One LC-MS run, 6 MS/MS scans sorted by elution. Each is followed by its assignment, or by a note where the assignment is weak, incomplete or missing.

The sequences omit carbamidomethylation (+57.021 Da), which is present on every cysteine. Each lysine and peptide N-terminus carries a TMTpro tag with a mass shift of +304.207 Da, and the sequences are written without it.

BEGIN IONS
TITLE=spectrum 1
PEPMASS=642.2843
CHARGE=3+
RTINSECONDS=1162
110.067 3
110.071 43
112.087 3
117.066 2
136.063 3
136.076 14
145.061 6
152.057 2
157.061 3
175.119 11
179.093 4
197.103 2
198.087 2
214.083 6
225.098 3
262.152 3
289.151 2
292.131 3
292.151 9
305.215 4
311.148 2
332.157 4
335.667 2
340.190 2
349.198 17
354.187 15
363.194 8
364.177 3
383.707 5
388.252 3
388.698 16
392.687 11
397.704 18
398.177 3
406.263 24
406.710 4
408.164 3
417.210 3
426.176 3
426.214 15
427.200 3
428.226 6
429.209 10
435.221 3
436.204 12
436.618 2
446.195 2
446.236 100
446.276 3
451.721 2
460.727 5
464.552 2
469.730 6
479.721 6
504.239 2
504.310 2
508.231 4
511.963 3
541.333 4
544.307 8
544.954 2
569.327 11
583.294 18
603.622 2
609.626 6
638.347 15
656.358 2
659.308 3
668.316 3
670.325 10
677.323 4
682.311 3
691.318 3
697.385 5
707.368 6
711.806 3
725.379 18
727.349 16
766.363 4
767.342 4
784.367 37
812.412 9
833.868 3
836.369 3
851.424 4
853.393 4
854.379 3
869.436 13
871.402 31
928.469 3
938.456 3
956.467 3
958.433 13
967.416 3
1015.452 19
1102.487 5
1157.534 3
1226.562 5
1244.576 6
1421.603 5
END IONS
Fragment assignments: 175.119 (y1+), 262.152 (y2+), 446.236 (y4+), 583.294 (y5+), 292.151 (y5++), 670.325 (y6+), 335.667 (y6++), 727.349 (y7+), 364.177 (y7++), 784.367 (y8+), 392.687 (y8++), 871.402 (y9+), 436.204 (y9++), 958.433 (y10+), 479.721 (y10++), 1015.452 (y11+), 508.231 (y11++), 1102.487 (y12+), 406.263 (b1+), 569.327 (b2+), 656.358 (b3+), 967.416 (b6+), 332.157 (y3-NH3+), 428.226 (y4-H2O+), 429.209 (y4-NH3+), 766.363 (y8-H2O+), 767.342 (y8-NH3+), 853.393 (y9-H2O+), 854.379 (y9-NH3+), 427.200 (y9-H2O++), 1421.603 (y15-H3PO4+), 638.347 (b3-H2O+), 725.379 (b4-H3PO4+), 812.412 (b5-H3PO4+), 869.436 (b6-H3PO4+), 956.467 (b7-H3PO4+), 1157.534 (b10-H3PO4+), 1244.576 (b11-H3PO4+), 691.318 (b12-H3PO4++), 541.333 (a2+), 609.626 (p-H3PO4+++), 117.066 (internal SG-CO), 145.061 (internal SG), 197.103 (internal SH-CO), 225.098 (internal SH), 110.071 (immonium H), 112.087 (immonium R-NH3), 136.076 (immonium Y), 305.215 (cleaved tag)
Best match: TYSS[+79.9663]SGSSGGSHPSSR [more likely than not]; or TYS[+79.9663]SSGSSGGSHPSSR [less likely]

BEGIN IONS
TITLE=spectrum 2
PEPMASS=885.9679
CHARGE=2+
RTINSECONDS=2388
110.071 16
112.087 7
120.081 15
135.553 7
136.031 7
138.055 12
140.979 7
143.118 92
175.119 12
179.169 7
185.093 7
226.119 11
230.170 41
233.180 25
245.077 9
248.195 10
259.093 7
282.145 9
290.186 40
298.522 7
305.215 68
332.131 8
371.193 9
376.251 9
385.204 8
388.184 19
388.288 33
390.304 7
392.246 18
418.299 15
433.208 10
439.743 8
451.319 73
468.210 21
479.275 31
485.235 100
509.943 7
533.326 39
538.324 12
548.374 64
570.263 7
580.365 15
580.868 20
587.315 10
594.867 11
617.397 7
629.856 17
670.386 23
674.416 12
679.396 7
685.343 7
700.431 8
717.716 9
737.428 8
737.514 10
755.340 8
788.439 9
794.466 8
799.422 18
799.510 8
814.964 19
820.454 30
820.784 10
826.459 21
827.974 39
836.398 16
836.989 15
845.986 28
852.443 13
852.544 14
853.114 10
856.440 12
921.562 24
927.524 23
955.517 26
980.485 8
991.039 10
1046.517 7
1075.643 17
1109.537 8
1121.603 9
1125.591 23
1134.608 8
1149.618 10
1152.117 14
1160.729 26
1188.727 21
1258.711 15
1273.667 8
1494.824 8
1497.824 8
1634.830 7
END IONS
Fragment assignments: 451.319 (y1+), 548.374 (y2+), 418.299 (b1+), 533.326 (b2+), 670.386 (b3+), 799.422 (b4+), 856.440 (b5+), 955.517 (b6+), 617.397 (y3-H3PO4+), 1125.591 (b8-H3PO4+), 390.304 (a1+), 927.524 (a6+), 110.071 (immonium H), 305.215 (cleaved tag)
Best match: LDHEGVTS[+79.9663]PK [highly likely]
Elemental formula: C62[13C]14H126N15[15N]4O26P
Explained intensity: 25%
Bond coverage: 8 of 9

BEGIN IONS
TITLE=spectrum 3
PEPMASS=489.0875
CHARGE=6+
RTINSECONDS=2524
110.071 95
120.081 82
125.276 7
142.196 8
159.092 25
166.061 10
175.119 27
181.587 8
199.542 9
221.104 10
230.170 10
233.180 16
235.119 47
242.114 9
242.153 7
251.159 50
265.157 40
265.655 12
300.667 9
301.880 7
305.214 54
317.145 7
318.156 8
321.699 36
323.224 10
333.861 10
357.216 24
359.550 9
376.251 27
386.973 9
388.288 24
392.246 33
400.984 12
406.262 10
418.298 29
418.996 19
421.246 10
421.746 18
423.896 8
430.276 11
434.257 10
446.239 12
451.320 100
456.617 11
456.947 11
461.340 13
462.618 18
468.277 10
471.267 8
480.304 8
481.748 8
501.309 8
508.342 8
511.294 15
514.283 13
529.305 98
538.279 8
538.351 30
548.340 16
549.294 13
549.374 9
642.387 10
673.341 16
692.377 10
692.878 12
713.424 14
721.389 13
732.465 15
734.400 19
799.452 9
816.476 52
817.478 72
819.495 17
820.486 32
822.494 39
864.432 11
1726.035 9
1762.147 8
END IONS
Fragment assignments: 451.320 (y1+), 538.351 (y2+), 392.246 (b1+), 529.305 (b2+), 265.157 (b2++), 642.387 (b3+), 321.699 (b3++), 713.424 (b4+), 357.216 (b4++), 421.246 (b5++), 514.283 (b6++), 692.377 (y9-NH3++), 511.294 (b2-H2O+), 501.309 (a2+), 110.071 (immonium H), 120.081 (immonium F), 159.092 (immonium W), 305.214 (cleaved tag), 692.878 (y9-NH3++ 13C)
Best match: SHIAQWS[+79.9663]PHTPPRHNFNSK [more likely than not]; or SHIAQWSPHT[+79.9663]PPRHNFNSK [less likely]

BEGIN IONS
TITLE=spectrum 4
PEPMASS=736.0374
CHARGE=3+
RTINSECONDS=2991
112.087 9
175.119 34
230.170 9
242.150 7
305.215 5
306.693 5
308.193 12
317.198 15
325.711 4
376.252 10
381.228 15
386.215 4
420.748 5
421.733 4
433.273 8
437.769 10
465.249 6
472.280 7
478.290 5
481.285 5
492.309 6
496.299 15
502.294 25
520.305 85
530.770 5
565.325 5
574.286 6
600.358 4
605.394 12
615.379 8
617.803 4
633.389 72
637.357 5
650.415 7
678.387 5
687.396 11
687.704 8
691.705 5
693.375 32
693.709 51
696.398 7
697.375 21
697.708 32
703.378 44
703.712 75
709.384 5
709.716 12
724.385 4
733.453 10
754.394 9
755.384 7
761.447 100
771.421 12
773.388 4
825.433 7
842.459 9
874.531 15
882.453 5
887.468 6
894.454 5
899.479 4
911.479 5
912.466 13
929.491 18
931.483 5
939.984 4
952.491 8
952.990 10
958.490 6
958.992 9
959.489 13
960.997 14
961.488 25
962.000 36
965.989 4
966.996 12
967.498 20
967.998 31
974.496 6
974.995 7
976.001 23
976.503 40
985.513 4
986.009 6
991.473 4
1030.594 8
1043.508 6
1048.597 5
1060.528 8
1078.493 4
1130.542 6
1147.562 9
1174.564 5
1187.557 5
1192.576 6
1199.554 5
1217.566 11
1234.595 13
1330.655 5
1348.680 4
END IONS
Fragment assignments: 175.119 (y1+), 376.252 (b1+), 433.273 (b2+), 520.305 (b3+), 633.389 (b4+), 761.447 (b5+), 874.531 (b6+), 1048.597 (b8+), 600.358 (y5-H3PO4+), 771.421 (y7-H3PO4+), 386.215 (y7-H3PO4++), 842.459 (y8-H3PO4+), 421.733 (y8-H3PO4++), 929.491 (y9-H3PO4+), 465.249 (y9-H3PO4++), 1060.528 (y10-H3PO4+), 530.770 (y10-H3PO4++), 1147.562 (y11-H3PO4+), 574.286 (y11-H3PO4++), 1234.595 (y12-H3PO4+), 617.803 (y12-H3PO4++), 502.294 (b3-H2O+), 615.379 (b4-H2O+), 1030.594 (b8-H2O+), 492.309 (a3+), 605.394 (a4+), 733.453 (a5+), 703.378 (p-H3PO4+++), 112.087 (immonium R-NH3), 305.215 (cleaved tag), 703.712 (p-H3PO4+++ 13C)
Best match: AGSLQLSSMSAGNSS[+79.9663]LRR [about even]; or AGSLQLSSMSAGNS[+79.9663]SLRR [about even]

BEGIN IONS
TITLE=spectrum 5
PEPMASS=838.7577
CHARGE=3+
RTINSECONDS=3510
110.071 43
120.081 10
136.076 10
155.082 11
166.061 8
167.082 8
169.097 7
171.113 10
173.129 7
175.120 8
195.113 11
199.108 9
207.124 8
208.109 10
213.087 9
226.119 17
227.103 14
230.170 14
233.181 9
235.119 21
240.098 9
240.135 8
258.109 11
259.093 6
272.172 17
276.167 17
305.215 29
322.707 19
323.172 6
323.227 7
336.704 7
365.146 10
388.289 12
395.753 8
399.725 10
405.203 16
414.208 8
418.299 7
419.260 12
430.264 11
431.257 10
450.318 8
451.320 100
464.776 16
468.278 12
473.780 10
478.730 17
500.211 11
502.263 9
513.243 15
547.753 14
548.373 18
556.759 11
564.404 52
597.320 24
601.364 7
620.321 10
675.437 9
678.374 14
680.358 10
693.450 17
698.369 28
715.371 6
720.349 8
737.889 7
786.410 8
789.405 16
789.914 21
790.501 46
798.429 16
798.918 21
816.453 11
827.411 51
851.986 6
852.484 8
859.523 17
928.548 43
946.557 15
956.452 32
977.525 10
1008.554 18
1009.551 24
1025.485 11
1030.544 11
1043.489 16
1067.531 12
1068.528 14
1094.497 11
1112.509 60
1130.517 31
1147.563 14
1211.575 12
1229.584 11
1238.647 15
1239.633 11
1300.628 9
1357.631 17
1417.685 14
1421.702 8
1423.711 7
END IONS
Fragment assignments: 451.320 (y1+), 564.404 (y2+), 693.450 (y3+), 790.501 (y4+), 395.753 (y4++), 468.278 (b1+), 597.320 (b2+), 698.369 (b3+), 827.411 (b4+), 956.452 (b5+), 1043.489 (b6+), 1130.517 (b7+), 1229.584 (b8+), 1300.628 (b9+), 675.437 (y3-H2O+), 859.523 (y5-H3PO4+), 430.264 (y5-H3PO4++), 946.557 (y6-H3PO4+), 473.780 (y6-H3PO4++), 680.358 (b3-H2O+), 1112.509 (b7-H2O+), 1211.575 (b8-H2O+), 136.076 (immonium Y), 305.215 (cleaved tag)
Best match: YETEESSVAGLSS[+79.9663]PELK [almost certain]
Elemental formula: C94[13C]14H175N20[15N]4O41P
Explained intensity: 40%
Bond coverage: 13 of 16

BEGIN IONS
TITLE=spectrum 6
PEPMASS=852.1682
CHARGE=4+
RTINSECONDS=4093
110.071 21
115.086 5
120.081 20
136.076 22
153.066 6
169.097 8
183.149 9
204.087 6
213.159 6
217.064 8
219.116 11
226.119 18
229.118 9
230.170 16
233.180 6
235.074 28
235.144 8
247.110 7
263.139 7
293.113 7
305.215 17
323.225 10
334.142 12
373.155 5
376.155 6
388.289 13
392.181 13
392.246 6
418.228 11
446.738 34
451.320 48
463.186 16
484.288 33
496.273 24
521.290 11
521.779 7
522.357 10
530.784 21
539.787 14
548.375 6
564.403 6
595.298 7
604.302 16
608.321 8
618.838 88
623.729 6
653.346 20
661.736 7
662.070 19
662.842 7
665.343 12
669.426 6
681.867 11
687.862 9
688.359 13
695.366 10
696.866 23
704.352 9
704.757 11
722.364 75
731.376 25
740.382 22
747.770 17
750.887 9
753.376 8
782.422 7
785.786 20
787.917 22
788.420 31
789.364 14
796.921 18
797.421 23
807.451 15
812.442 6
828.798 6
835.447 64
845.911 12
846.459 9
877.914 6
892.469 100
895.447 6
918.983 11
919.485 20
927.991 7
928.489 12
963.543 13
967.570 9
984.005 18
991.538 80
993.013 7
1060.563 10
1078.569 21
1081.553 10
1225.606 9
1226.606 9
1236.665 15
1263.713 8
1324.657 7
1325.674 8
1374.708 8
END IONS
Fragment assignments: 451.320 (y1+), 967.570 (y5+), 484.288 (y5++), 1236.665 (y8+), 618.838 (y8++), 789.364 (y11++), 845.911 (y12++), 895.447 (y13++), 392.246 (b1+), 521.290 (b2+), 608.321 (b3+), 665.343 (b4+), 722.364 (b5+), 835.447 (b6+), 892.469 (b7+), 991.538 (b8+), 1078.569 (b9+), 1225.606 (b10+), 653.346 (y9-H3PO4++), 696.866 (y10-H3PO4++), 740.382 (y11-H3PO4++), 796.921 (y12-H3PO4++), 846.459 (y13-H3PO4++), 927.991 (y14-H3PO4++), 704.352 (b5-H2O+), 1060.563 (b9-H2O+), 807.451 (a6+), 963.543 (a8+), 213.159 (internal VL), 217.064 (internal SM[+15.9949]-H2O), 219.116 (internal M[+15.9949]V-CO), 229.118 (internal VE), 235.074 (internal SM[+15.9949]), 235.144 (internal YV-CO), 247.110 (internal M[+15.9949]V), 263.139 (internal YV), 293.113 (internal EY), 334.142 (internal VSM[+15.9949]), 376.155 (internal M[+15.9949]VE), 392.181 (internal VEY), 463.186 (internal SM[+15.9949]VE), 136.076 (immonium Y), 305.215 (cleaved tag), 797.421 (y12-H3PO4++ 13C), 928.489 (y14-H3PO4++ 13C), 1226.606 (b10+ 13C)
Best match: SESGGLGVSM[+15.9949]VEYVLSSS[+79.9663]PGDSCLRK [highly likely]
Elemental formula: C128[13C]14H236N33[15N]4O52PS2
Explained intensity: 60%
Bond coverage: 16 of 25

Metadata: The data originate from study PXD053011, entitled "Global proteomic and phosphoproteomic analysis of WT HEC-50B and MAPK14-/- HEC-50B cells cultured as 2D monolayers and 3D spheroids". The specimen is from Homo sapiens. Recorded for this sample: strain: HEC-50B; material: cells; time: 12 days culture; extract: phosphopeptides (Fe-NTA enrichment); mixed conditions: wild type and MAPK14 knockout, 2D monolayer and 3D spheroid; fraction: 2. The peptides come from proteins digested with trypsin. How were the spectra acquired? On Orbitrap Exploris 480, using HCD.